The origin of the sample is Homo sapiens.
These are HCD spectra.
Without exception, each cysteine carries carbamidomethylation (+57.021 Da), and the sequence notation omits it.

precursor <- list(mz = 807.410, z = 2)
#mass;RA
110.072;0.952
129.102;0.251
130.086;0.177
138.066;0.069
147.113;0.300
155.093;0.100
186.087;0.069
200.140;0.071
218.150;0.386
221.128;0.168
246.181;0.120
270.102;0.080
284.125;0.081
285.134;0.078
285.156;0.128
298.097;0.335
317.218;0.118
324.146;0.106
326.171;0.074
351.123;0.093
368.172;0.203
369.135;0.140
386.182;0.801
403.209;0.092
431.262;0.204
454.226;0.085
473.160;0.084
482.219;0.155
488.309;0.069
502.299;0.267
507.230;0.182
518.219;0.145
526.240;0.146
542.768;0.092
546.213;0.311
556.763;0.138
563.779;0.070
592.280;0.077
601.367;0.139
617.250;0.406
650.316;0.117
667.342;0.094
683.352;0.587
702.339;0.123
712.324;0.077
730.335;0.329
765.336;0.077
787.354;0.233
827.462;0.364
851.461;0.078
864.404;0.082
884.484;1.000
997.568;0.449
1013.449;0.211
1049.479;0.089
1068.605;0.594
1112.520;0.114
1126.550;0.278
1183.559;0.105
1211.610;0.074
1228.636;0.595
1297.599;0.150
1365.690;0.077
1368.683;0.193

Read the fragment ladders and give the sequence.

Precursor neutral mass is 1612.805 Da (m/z 807.410, charge state 2+).

Starting from water plus a proton (19.018), the y series reads from the C-terminus:
y1 147.113: +128.095 = K
y2 218.150: +71.037 = A
y3 317.218: +99.068 = V
y4 431.262: +114.044 = N
y5 502.299: +71.037 = A
y6 601.367: +99.068 = V
y8 827.462: +226.095 = possibly E + P
y9 884.484: +57.022 = G
y10 997.568: +113.084 = L/I
y11 1068.605: +71.037 = A
y12 1228.636: +160.031 = C(+57.02)
y13 1365.690: +137.054 = H
MH+ exceeds the last y ion by 248.12, corresponding to possibly F + T

From the N-terminus, the b series, with one proton (1.007) as its origin:
b? 386.182: +385.175 = unidentified residues
b? 546.213: +160.031 = C(+57.02)
b? 617.250: +71.037 = A
b? 730.335: +113.085 = L/I
b? 787.354: +57.019 = G
b? 1013.449: +226.095 = possibly E + P
b? 1112.520: +99.071 = V
b? 1183.559: +71.039 = A
b? 1297.599: +114.040 = N
Subtract the last b ion from the whole peptide (MH+, less water): 298.20 = unidentified residues

From these steps alone: <248.12>HCALG<226.095>VANVAK. L is written for L/I.

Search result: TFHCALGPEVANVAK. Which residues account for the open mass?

TF weighs 248.116, for the gap of 248.12.
PE weighs 226.095, for the gap of 226.095.
Its calculated mass is 1612.803 Da, and the precursor gives 1612.805.

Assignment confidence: firm, 99%
Fragment ions:
H immonium	110.072
y1-H2O+	129.102
y1-NH3+	130.086
y1+	147.113
int. AN	186.087
y2-H2O+	200.140
y2+	218.150
a2+	221.128
int. HC-CO	270.102
int. GPE	284.125
int. FH	285.134
int. VAN	285.156
int. HC	298.097
y3+	317.218
int. PEV	326.171
b3-H2O+	368.172
int. HCA	369.135
b3+	386.182
y4+	431.262
int. HCAL	482.219
y5+	502.299
b9++	507.230
a4+	518.219
b4+	546.213
b10++	556.763
b11++	592.280
y6+	601.367
b5+	617.250
y13++	683.352
a6+	702.339
b6-H2O+	712.324
b6+	730.335
b7+	787.354
y8+	827.462
y9+	884.484
y10+	997.568
b9+	1013.449
y11+	1068.605
b10+	1112.520
b11+	1183.559
y12-NH3+	1211.610
y12+	1228.636
b12+	1297.599
y13+	1365.690